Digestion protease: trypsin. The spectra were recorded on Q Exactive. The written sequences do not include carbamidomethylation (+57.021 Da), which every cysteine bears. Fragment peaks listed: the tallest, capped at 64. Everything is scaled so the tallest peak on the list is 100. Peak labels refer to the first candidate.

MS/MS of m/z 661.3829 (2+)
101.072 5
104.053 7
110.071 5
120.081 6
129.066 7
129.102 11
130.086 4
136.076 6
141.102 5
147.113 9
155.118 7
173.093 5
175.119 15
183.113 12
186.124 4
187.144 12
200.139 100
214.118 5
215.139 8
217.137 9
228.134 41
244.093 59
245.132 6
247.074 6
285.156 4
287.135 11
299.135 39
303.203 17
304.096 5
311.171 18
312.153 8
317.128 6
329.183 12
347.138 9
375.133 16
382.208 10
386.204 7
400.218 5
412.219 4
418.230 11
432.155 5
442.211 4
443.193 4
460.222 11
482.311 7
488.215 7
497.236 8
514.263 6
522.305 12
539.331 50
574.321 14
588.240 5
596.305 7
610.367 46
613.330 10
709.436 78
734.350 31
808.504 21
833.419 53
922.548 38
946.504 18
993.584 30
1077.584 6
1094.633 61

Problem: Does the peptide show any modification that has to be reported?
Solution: No, none to report.

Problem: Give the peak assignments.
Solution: 173.09: TA internal; 175.12: y1; 186.12: NV-CO internal; 187.14: IT-CO internal; 200.14: a2; 214.12: NV internal; 215.14: IT internal; 228.13: b2; 285.16: ANV internal; 287.14: TAN internal; 311.17: b3-H2O; 312.15: b3-NH3; 329.18: b3; 382.21: b4-H2O; 386.20: TANV internal; 400.22: b4; 497.24: b5-NH3; 514.26: b5; 522.31: y5-NH3; 539.33: y5; 596.31: b6-NH3; 610.37: y6; 613.33: b6; 709.44: y7; 808.50: y8; 922.55: y9; 993.58: y10; 1094.63: y11

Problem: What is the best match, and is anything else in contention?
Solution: {"NITANVVAPGPIR": "99%"}
Probably mixed in: AGDMIVCGVDGVK, 2+, precursor 660.82. Ions: 129.07: b2; 147.11: y1; 244.09: b3; 303.20: y3; 375.13: b4; 418.23: y4; 488.22: b5; 574.32: y6; 734.35: y7; 833.42: y8; 946.50: y9